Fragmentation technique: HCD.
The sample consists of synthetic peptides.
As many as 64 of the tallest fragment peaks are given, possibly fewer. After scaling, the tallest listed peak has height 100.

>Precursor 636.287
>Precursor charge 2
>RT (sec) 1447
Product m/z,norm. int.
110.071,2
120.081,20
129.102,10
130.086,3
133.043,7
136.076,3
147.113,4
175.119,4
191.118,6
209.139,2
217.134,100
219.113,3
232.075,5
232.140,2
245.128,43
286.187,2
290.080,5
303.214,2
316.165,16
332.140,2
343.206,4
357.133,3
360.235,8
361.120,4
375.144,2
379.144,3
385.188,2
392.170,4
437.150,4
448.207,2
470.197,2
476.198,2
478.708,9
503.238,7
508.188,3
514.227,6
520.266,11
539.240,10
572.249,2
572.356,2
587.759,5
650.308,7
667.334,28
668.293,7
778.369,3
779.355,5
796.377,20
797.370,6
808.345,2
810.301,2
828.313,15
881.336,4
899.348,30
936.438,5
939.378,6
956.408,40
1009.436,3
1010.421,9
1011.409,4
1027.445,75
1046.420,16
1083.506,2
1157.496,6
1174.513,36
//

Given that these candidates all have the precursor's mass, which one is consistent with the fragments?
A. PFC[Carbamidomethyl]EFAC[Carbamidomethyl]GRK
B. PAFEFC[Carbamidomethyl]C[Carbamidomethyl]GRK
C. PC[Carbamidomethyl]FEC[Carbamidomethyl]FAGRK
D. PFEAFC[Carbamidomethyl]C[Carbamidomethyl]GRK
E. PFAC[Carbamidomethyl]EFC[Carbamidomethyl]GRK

Chosen: E (PFAC[Carbamidomethyl]EFC[Carbamidomethyl]GRK).

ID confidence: near certain
Peak annotations: 120.08 = F immonium, 129.10 = y1-H2O, 130.09 = y1-NH3, 133.04 = C(cam) immonium, 147.11 = y1, 191.12 = internal-FA-CO, 217.13 = a2, 219.11 = internal-FA, 232.08 = internal-AC[Carbamidomethyl], 245.13 = b2, 286.19 = y2-NH3, 290.08 = internal-C[Carbamidomethyl]E, 303.21 = y2, 316.17 = b3, 343.21 = y3-NH3, 360.24 = y3, 361.12 = internal-AC[Carbamidomethyl]E, 379.14 = internal-FAC[Carbamidomethyl], 437.15 = internal-C[Carbamidomethyl]EF, 470.20 = y7-NH3++, 476.20 = b4, 478.71 = y7++, 503.24 = y4-NH3, 508.19 = internal-FAC[Carbamidomethyl]E, 514.23 = y8++, 520.27 = y4, 587.76 = y9++, 650.31 = y5-NH3, 667.33 = y5, 778.37 = y6-H2O, 779.36 = y6-NH3, 796.38 = y6, 939.38 = y7-NH3, 956.41 = y7, 1009.44 = y8-H2O, 1010.42 = y8-NH3, 1027.45 = y8, 1157.50 = y9-NH3, 1174.51 = y9